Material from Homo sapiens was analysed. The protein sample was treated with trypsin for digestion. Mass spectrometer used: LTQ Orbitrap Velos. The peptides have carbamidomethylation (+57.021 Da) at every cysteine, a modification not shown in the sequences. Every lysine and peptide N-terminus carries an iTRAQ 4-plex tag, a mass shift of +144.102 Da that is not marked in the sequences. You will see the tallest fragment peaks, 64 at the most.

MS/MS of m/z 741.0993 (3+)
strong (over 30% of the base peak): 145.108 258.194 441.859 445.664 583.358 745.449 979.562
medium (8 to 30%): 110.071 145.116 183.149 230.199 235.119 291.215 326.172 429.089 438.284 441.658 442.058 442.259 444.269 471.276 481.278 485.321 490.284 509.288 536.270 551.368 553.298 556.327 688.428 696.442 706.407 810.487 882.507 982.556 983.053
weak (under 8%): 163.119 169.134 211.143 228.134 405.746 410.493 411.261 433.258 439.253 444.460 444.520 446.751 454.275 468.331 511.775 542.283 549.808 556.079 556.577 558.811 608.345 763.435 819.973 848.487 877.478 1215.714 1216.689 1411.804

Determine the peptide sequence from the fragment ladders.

The neutral mass calculated from the precursor m/z 741.0993 and charge 3+ is 2220.276 Da.

The y series is read from the C-terminus and starts from water plus a proton (19.018):
y1 291.215: +272.197 = K(+144.10)
y2 438.284: +147.069 = F
y3 551.368: +113.084 = L/I
y4 688.428: +137.060 = H
y5 745.449: +57.021 = G
y6 882.507: +137.058 = H
y7 979.562: +97.055 = P
y 1411.804: +432.242 = possibly C(+57.02) + K(+144.10)
From the final y ion to the full peptide (MH+): 809.48 = an unresolved gap

b ladder from the N-terminus, baseline proton = 1.007:
b1 258.194: +257.187 = L/I with the terminal +144.10
b3 468.331: +210.137 = possibly L/I + P
b4 583.358: +115.027 = D
b5 696.442: +113.084 = L/I
b6 810.487: +114.045 = N

From these steps alone: L[210.137 Da]DLN[432.242 Da]PHGHLFK. L = Leu or Ile.

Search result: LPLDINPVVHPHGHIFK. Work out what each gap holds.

PL weighs 210.137, for the gap of 210.137.
PVVH weighs 432.249, for the gap of 432.242.
Calculated mass 2220.278 Da; observed 2220.276 Da.

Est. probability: 99%
What each peak is: 110.071 -> imm(H); 183.149 -> internal PL-CO; 211.143 -> internal PL; 228.134 -> internal IN; 230.199 -> a1; 235.119 -> internal HP; 258.194 -> b1; 291.215 -> y1; 326.172 -> internal PLD; 433.258 -> internal PVVH; 438.284 -> y2; 439.253 -> internal PLDI; 468.331 -> b3; 490.284 -> y7 2+; 542.283 -> internal PHGHI; 551.368 -> y3; 553.298 -> internal PLDIN; 558.811 -> y8 2+; 583.358 -> b4; 608.345 -> y9 2+; 688.428 -> y4; 696.442 -> b5; 706.407 -> y11 2+; 745.449 -> y5; 763.435 -> y12 2+; 810.487 -> b6; 819.973 -> y13 2+; 882.507 -> y6; 979.562 -> y7; 982.556 -> y16 2+; 983.053 -> y16 2+ isotope; 1411.804 -> y11